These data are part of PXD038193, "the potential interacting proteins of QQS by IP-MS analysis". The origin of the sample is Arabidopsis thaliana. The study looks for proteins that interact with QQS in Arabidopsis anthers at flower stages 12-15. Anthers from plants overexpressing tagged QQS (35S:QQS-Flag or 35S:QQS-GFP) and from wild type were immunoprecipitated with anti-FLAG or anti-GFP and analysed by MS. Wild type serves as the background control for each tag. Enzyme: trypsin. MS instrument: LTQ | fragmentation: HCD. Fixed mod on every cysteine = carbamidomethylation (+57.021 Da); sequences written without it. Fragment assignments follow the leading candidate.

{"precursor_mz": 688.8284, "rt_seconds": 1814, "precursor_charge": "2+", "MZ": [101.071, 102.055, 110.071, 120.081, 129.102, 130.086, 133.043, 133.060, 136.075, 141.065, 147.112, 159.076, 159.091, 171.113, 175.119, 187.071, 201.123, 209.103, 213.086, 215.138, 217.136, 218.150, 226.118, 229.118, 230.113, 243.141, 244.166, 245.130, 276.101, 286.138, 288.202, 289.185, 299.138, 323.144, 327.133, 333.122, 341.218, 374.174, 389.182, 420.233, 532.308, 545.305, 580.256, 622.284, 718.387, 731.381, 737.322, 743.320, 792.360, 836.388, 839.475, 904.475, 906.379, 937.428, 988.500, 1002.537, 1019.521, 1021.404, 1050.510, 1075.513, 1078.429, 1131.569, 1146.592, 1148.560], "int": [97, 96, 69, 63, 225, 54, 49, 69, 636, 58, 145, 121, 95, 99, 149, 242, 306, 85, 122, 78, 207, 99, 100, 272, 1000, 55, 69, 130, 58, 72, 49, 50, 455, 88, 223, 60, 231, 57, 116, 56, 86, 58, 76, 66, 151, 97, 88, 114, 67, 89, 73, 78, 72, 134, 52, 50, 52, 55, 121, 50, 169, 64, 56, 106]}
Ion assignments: [(129.10, "y_1-H2O"), (130.09, "y_1-NH3"), (133.04, "imm(C(cam))"), (136.08, "imm(Y)"), (147.11, "y_1"), (299.14, "a_2"), (327.13, "b_2"), (622.28, "y_5"), (836.39, "y_7"), (937.43, "y_8"), (1050.51, "y_9")]
Match: YYLTVDTCVDK - 90%
PTMs: only the fixed ones
Mass error: +6.7 ppm
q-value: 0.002
Observed mass: 1375.642 Da
Termini: one end was not made by the enzyme